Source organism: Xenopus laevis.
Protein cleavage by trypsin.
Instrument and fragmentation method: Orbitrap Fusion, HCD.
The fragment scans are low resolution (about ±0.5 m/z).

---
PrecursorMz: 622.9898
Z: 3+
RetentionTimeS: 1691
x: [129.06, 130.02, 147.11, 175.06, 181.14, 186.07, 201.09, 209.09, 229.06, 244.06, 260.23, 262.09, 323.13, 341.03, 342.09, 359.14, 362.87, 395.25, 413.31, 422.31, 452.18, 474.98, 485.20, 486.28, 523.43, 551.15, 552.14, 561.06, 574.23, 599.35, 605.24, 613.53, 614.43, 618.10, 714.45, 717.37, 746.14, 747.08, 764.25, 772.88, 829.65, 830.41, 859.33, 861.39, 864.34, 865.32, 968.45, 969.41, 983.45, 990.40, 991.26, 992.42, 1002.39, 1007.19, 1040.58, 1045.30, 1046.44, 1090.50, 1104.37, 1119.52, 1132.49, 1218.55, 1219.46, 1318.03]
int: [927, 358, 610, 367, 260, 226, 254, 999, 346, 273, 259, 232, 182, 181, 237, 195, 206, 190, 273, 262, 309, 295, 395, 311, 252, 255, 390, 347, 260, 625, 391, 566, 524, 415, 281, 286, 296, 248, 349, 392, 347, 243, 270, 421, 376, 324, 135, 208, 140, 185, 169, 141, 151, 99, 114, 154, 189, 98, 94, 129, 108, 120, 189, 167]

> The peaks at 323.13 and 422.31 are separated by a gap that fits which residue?
The residue matching the gap of 99.18 is valine (V), residue mass 99.07.

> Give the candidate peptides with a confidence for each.
1. AHNVQVDLEKTQDELK (prob. 0.99)

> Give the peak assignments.
129.06 [y1-H2O], 147.11 [y1], 181.14 [a2], 209.09 [b2], 260.23 [y2], 323.13 [b3], 422.31 [b4], 552.14 [y9(2+)], 599.35 [y15(3+)], 618.10 [b11(2+)], 714.45 [y12-H2O(2+)], 764.25 [b7], 772.88 [y13(2+)], 829.65 [y14(2+)], 859.33 [b8-H2O], 861.39 [y7], 990.40 [y8], 1218.55 [y10]

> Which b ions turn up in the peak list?
b2, b3, b4, b7 and b11.

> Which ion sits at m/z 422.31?
You are looking at b4 at m/z 422.31, which corresponds to the first 4 residues (AHNV), charge 1+.

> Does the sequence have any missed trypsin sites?
1, after K10.